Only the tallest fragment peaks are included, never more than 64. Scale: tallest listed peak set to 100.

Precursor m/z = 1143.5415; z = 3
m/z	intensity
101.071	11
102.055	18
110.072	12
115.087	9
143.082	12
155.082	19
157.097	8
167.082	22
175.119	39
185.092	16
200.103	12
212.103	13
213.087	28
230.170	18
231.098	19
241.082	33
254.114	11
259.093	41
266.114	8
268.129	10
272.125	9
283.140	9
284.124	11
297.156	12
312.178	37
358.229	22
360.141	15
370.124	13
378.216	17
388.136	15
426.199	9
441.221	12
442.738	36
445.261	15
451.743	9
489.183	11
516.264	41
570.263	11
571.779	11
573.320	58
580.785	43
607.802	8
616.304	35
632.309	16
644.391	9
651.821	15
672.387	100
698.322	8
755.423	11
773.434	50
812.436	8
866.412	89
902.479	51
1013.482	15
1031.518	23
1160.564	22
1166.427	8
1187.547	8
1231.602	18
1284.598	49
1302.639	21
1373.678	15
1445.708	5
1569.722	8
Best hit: [+229.1629]-QSQVTEEEAAAAQTEGPSTPSSFPAQEEHR
Reliability: 0.99
Other contenders: none found
Modified residues: a TMT 6/10/11-plex tag on the N-terminus
Molecular formula: C140[13C]4H223N40[15N]O56
Theoretical neutral mass: 3427.5967 Da
Precursor error: +1.7 ppm
Intensity explained: 79%
Precursor neutral mass: 3427.603 Da
Residues the ladder does not order: A12-G16, P17-T19, P24-A25
Assignments:
- y1, 175.12
- y2, 312.18
- y3, 441.22
- y4, 570.26
- y5, 698.32
- y7, 866.41
- y8, 1013.48
- y10, 1187.55
- y11, 1284.60
- y14, 1569.72
- b1, 358.23
- b2, 445.26
- b3, 573.32
- b4, 672.39
- b5, 773.43
- b6, 902.48
- b7, 1031.52
- b8, 1160.56
- b9, 1231.60
- b10, 1302.64
- b11, 1373.68
- b5-H2O, 755.42
- a4, 644.39
- int. AA-CO, 115.09
- int. AA, 143.08
- int. GP, 155.08
- int. PS-CO, 157.10
- int. PS-H2O, 167.08
- int. PS, 185.09
- int. AQ, 200.10
- int. TE-H2O, 213.09
- int. TE, 231.10
- int. EE-H2O, 241.08
- int. EAA-H2O, 254.11
- int. EE, 259.09
- int. EGP-H2O, 266.11
- int. EAA, 272.13
- int. EGP, 284.12
- int. PAQ, 297.16
- int. TEE, 360.14
- int. EEE-H2O, 370.12
- int. EEE, 388.14
- int. PAQE, 426.20
- int. TEEE, 489.18
- imm Q, 101.07
- imm E, 102.06
- imm H, 110.07
- intact tag, 230.17

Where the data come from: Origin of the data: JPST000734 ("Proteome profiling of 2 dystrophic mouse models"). The sample analysed here came from Mus musculus. Recorded for this sample: strain: C57BL/6 background; material: tibialis anterior muscle; health: mixed: healthy and Duchenne muscular dystrophy models; time: 80 weeks of age; multiplexed genotypes: wild type, mdx, mdx52 (3 mice each); fraction: IEF fraction 30. Proteolytic enzyme: trypsin. Instrument: Q Exactive, HCD.